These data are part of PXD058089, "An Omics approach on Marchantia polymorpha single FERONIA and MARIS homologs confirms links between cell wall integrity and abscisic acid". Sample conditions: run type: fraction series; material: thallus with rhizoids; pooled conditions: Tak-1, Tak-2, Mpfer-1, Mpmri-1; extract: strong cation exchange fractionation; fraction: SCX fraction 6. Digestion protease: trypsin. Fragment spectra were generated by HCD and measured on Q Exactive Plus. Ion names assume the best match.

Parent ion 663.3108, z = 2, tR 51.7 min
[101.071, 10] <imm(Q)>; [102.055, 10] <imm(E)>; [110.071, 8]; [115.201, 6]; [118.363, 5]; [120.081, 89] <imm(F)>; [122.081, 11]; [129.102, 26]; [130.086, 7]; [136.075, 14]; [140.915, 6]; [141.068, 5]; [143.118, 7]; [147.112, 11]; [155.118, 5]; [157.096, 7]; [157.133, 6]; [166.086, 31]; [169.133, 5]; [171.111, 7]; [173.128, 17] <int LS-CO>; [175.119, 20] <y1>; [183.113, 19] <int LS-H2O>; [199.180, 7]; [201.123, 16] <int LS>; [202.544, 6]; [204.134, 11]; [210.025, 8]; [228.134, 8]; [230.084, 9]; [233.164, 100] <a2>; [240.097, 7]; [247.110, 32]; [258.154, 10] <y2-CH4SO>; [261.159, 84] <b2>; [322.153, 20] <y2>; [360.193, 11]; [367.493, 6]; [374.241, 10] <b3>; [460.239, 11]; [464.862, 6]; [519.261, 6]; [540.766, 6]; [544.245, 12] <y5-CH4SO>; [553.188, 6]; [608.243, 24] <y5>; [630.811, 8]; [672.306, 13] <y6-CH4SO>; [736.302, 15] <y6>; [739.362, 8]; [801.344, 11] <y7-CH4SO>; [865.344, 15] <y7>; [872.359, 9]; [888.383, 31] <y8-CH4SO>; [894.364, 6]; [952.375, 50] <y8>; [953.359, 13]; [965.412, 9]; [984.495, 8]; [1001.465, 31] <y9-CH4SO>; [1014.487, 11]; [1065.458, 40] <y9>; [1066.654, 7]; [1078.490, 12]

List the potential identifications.
FLLSEQGNDM[Oxidation]R (99%)